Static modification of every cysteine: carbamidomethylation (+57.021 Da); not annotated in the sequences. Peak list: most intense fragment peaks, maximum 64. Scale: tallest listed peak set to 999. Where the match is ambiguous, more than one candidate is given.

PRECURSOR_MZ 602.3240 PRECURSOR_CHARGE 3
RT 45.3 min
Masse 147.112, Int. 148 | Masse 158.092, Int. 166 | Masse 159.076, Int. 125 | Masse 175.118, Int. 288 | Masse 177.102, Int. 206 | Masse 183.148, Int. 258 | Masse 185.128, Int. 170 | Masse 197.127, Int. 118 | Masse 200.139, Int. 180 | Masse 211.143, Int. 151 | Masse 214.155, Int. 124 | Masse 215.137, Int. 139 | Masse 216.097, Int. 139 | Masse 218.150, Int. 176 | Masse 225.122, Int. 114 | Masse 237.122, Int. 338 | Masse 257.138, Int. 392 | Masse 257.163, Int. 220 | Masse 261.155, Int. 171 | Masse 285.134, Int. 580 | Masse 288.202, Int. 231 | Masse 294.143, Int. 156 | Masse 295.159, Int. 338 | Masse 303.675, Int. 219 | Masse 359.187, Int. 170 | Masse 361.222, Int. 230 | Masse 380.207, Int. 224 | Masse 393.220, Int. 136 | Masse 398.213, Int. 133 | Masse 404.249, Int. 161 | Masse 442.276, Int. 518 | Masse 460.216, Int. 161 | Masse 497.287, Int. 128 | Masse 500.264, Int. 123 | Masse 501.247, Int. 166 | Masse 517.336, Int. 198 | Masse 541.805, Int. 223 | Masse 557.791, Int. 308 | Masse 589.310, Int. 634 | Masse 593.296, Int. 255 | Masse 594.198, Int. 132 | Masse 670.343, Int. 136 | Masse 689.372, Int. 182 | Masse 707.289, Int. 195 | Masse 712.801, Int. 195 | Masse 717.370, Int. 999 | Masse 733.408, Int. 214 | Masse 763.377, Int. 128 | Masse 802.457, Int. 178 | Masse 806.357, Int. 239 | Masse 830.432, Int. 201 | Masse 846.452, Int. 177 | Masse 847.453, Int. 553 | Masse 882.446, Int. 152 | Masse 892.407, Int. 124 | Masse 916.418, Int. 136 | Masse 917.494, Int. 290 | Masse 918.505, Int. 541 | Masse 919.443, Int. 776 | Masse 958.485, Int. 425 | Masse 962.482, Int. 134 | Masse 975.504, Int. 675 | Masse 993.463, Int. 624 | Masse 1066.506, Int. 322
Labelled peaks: 147.11 is y(1), 218.15 is y(2), 404.25 is y(4), 517.34 is y(5), 733.41 is y(7), 847.45 is y(8), 975.50 is y(9), 442.28 is b(4), 589.31 is b(5), 295.16 is b(5)^2, 717.37 is b(6), 359.19 is b(6)^2, 200.14 is y(2)-H2O, 958.49 is y(9)-NH3, 689.37 is a(6)
Interpretation: RATLM(ox)QIQNDTISVAK
Chance of being right: 0.99
Runners-up: none
Modifications: oxidation on M5 | Formula: C75H133N23O26S | Theoretical neutral mass: 1803.9513 Da | Error: -0.6 ppm | Intensity explained: 33% | Bonds covered: 10 of 15 | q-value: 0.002 | Order not shown by the fragments: R1-L4, D10-T11, S13-V14

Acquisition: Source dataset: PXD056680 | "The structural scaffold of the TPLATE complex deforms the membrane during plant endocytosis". Derived from Arabidopsis thaliana. The digest was prepared with trypsin.